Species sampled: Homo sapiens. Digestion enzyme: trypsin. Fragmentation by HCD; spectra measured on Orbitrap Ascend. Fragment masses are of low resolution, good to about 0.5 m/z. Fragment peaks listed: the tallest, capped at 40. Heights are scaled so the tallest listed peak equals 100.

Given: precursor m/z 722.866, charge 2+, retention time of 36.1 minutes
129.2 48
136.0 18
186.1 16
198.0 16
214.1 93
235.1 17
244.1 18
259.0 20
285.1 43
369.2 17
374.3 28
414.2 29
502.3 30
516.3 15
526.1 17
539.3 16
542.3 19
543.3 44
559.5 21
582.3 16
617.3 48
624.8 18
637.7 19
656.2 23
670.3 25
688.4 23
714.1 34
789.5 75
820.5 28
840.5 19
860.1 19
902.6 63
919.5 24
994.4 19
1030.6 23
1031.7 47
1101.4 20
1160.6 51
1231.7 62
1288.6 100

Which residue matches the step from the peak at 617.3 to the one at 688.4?
The residue matching the gap of 71.1 is alanine (A), residue mass 71.0.

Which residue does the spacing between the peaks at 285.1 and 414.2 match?
The gap amounts to 129.1; the matching residue is glutamate (E) at residue mass 129.0.

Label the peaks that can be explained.
374.3 y3
502.3 y4
617.3 y5
688.4 y6
789.5 y7
902.6 y8
1031.7 y9
516.3 y9^2+
1160.6 y10
1231.7 y11
1288.6 y12
214.1 b2
285.1 b3
414.2 b4
543.3 b5
670.3 y6-H2O
186.1 a2
129.2 a1 or y1-H2O
714.1 precursor-H2O^2+

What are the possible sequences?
{"[Carbamidomethyl]-VGAEELTADQNLK": "85%", "another sequence or form": "15%"}